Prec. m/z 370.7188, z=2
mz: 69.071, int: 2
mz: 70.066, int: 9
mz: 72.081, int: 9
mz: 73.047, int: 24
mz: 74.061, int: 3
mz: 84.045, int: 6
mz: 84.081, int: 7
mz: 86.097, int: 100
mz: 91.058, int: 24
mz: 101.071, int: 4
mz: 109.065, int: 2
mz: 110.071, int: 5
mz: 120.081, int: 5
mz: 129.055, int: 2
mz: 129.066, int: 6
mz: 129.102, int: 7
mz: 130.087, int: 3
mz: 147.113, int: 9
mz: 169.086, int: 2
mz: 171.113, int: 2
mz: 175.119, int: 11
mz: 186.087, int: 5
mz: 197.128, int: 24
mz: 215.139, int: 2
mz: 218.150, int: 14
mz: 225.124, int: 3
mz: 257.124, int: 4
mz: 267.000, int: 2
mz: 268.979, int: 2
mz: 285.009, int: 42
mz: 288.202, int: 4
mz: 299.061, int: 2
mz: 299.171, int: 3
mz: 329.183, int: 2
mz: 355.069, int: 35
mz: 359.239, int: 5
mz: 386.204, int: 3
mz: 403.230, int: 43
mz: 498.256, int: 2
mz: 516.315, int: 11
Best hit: (-17.03)-QILGQAK (98%)
PTMs: cyclisation to pyroglutamate on the N-terminus | Elemental formula: C33H57N9O10 | Calculated mass: 739.4228 Da | Matched intensity: 55% | Cleavages seen: 4 of 6 | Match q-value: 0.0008 | Protein: Cytochrome c oxidase subunit NDUFA4 (Ndufa4, Q62425) | Organism: Mus musculus | Measured neutral mass: 739.423 Da | Order taken from the database: Q1-I2, G4-Q5
Peak annotations:
mz: 69.071, int: 2 <?>
mz: 70.066, int: 9 <?>
mz: 72.081, int: 9 <?>
mz: 73.047, int: 24 <?>
mz: 74.061, int: 3 <?>
mz: 84.045, int: 6 <a1>
mz: 84.081, int: 7 <imm. K-NH3>
mz: 86.097, int: 100 <imm. L/I>
mz: 91.058, int: 24 <?>
mz: 101.071, int: 4 <imm. Q>
mz: 109.065, int: 2 <?>
mz: 110.071, int: 5 <?>
mz: 120.081, int: 5 <?>
mz: 129.055, int: 2 <?>
mz: 129.066, int: 6 <?>
mz: 129.102, int: 7 <y1-H2O>
mz: 130.087, int: 3 <y1-NH3>
mz: 147.113, int: 9 <y1>
mz: 169.086, int: 2 <?>
mz: 171.113, int: 2 <internal LG>
mz: 175.119, int: 11 <?>
mz: 186.087, int: 5 <internal GQ>
mz: 197.128, int: 24 <a2>
mz: 215.139, int: 2 <?>
mz: 218.150, int: 14 <y2>
mz: 225.124, int: 3 <b2>
mz: 257.124, int: 4 <internal GQA>
mz: 267.000, int: 2 <?>
mz: 268.979, int: 2 <?>
mz: 285.009, int: 42 <?>
mz: 288.202, int: 4 <?>
mz: 299.061, int: 2 <?>
mz: 299.171, int: 3 <internal LGQ>
mz: 329.183, int: 2 <y3-NH3>
mz: 355.069, int: 35 <?>
mz: 359.239, int: 5 <?>
mz: 386.204, int: 3 <y4-NH3>
mz: 403.230, int: 43 <y4>
mz: 498.256, int: 2 <?>
mz: 516.315, int: 11 <y5>

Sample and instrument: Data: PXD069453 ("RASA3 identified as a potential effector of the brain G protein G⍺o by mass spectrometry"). Sample: Mus musculus. Digestion enzyme: trypsin. The mass spectrometer used for acquisition was Q Exactive Plus.